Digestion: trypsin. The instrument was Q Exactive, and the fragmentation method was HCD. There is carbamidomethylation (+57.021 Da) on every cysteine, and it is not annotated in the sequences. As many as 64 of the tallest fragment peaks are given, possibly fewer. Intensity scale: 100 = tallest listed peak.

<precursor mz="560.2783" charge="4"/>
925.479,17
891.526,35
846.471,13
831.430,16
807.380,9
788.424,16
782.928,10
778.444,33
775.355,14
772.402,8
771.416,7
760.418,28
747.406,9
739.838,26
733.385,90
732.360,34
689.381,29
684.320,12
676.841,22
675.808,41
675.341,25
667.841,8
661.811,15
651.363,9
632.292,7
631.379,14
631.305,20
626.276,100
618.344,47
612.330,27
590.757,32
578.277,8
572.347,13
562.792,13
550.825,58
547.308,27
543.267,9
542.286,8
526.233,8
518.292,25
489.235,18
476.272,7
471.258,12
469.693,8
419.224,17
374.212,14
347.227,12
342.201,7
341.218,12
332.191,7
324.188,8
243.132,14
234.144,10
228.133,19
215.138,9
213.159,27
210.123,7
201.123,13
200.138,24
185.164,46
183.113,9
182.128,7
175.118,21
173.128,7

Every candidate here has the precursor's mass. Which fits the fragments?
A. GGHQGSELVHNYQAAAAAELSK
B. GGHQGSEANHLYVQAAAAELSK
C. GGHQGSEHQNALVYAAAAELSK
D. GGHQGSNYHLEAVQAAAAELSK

Final answer: D, GGHQGSNYHLEAVQAAAAELSK.

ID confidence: 99%
Interpreted peaks: 626.276 (b12 2+) | 618.344 (y6) | 675.808 (b13 2+) | 590.757 (b11 2+) | 689.381 (y7) | 760.418 (y8) | 547.308 (y5) | 739.838 (b14 2+) | 775.355 (b15 2+) | 347.227 (y3) | 234.144 (y2) | 526.233 (b10 2+) | 469.693 (b9 2+) | 476.272 (y4)